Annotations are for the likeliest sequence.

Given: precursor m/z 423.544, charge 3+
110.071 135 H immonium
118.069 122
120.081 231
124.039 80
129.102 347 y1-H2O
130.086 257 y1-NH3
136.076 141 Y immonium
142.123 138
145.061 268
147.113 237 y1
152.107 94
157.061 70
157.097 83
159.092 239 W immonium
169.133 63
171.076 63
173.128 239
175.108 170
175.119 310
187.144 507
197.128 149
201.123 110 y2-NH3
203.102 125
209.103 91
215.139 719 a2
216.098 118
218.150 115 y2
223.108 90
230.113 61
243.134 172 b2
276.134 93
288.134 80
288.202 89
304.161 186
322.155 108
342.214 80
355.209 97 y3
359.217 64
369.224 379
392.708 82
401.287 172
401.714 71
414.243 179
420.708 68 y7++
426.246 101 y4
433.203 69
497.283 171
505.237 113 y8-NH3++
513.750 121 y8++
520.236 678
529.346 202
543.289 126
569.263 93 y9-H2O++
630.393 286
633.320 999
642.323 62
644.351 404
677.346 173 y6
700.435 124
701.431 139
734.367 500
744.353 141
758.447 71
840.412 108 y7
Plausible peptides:
- LEWYNHAHAK, high
Mods: none
Bonds covered: 7 of 9
Neutral mass: 1267.610 Da
Stretches of unproven order: L1-E2, N5-H6

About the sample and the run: The sample was obtained from Phaffia rhodozyma. Sample details: strain: CBS 6938; material: cells; time: 12 h culture; extract: K-ε-GG ubiquitin remnant peptide enrichment. The peptides result from digestion with trypsin. Which instrument and fragmentation? Q Exactive HF-X and HCD.